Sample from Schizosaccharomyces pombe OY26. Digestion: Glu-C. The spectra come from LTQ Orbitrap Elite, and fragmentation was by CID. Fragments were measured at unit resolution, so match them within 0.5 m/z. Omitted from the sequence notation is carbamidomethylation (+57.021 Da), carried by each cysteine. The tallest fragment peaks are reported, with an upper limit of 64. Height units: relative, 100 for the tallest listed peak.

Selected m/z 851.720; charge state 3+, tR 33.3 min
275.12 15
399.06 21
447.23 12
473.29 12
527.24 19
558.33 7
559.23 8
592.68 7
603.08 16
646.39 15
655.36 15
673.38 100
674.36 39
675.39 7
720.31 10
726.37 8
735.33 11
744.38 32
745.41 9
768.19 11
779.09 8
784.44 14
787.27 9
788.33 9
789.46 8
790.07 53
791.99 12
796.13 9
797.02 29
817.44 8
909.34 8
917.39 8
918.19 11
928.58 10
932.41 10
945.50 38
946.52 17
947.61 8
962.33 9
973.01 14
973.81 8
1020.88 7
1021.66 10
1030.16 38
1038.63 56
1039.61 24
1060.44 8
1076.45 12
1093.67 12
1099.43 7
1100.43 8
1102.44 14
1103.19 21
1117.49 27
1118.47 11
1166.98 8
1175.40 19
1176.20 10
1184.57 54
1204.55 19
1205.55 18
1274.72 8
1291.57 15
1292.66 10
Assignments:
275.12 y2
447.23 y4
673.38 y6
744.38 y7
945.50 y9
1060.44 y10
1117.49 y11
1204.55 y12
603.08 y12^2
1291.57 y13
646.39 y13^2
917.39 y18^2
1038.63 y20^2
1102.44 y21^2
790.07 y22^3
720.31 b6
962.33 b8
558.33 y5-H2O
655.36 y6-H2O
726.37 y7-H2O
1099.43 y11-H2O
1100.43 y11-NH3
1093.67 y21-H2O^2
817.44 b7-NH3
559.23 y5-NH3 or y11^2
674.36 y6 M+1
745.41 y7 M+1
946.52 y9 M+1
1118.47 y11 M+1
1205.55 y12 M+1
1292.66 y13 M+1
Proposed peptide: SVYKNQNQGNESSGDNSAPEGDKK
ID confidence: 0.99
Alternative assignments: none close
Modifications: none; Formula: C102H161N33O44; Calculated monoisotopic mass: 2552.1375 Da; Matched intensity: 57%; Protein: Iron-sulfur cluster biogenesis chaperone, mitochondrial (ssc1, P22774); Position in protein: 651-674; Species: Schizosaccharomyces pombe; Residues the ladder does not order: S1-V2, N5-Q6, N7-Q8, G9-E11, N16-S17, P19-E20, G21-D22